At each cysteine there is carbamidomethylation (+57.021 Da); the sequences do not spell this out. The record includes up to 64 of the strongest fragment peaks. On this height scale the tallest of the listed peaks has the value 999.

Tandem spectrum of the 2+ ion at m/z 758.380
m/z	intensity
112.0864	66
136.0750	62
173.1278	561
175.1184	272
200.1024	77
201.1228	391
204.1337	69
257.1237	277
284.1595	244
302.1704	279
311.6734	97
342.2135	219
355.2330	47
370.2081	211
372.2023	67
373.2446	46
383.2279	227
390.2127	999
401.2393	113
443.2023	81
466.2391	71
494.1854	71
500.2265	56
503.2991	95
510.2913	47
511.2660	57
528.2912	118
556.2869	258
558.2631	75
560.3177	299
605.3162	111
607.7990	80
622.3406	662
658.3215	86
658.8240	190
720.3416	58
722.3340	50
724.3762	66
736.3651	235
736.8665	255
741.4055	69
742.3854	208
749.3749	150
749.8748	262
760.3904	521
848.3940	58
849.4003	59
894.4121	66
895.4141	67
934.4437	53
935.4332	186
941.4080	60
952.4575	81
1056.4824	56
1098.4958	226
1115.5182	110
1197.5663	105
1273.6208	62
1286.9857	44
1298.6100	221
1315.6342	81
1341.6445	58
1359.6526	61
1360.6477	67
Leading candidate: TVTVYSQDGSFRR 0.99
PTMs: none
Molecular formula: C65H102N20O22
Theoretical neutral mass: 1514.7478 Da
Bonds covered: 6 of 12
Peaks accounted for: 175.1184 -> y(1), 622.3406 -> y(5), 952.4575 -> y(8), 1115.5182 -> y(9), 558.2631 -> y(9) 2+, 607.7990 -> y(10) 2+, 1315.6342 -> y(11), 658.3215 -> y(11) 2+, 201.1228 -> b(2), 302.1704 -> b(3), 401.2393 -> b(4), 894.4121 -> b(8), 1341.6445 -> b(12), 605.3162 -> y(5)-NH3, 720.3416 -> y(6)-NH3, 848.3940 -> y(7)-NH3, 934.4437 -> y(8)-H2O, 935.4332 -> y(8)-NH3, 1098.4958 -> y(9)-NH3, 1197.5663 -> y(10)-NH3, 1298.6100 -> y(11)-NH3, 284.1595 -> b(3)-H2O, 383.2279 -> b(4)-H2O, 173.1278 -> a(2), 373.2446 -> a(4), 749.3749 -> p-H2O 2+, 494.1854 -> int YSQD, 112.0864 -> immonium R-NH3, 136.0750 -> immonium Y, 749.8748 -> p-H2O 2+ iso1, 849.4003 -> y(7)-NH3 iso1, 895.4141 -> b(8) iso1

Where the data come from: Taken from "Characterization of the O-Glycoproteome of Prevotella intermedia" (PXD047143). Source species: Prevotella intermedia ATCC 25611 = DSM 20706. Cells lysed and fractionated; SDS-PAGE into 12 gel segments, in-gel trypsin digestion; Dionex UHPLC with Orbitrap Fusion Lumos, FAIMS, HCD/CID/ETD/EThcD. Sample conditions: strain: ATCC 25611. Digest: trypsin. Measured on Orbitrap Fusion Lumos.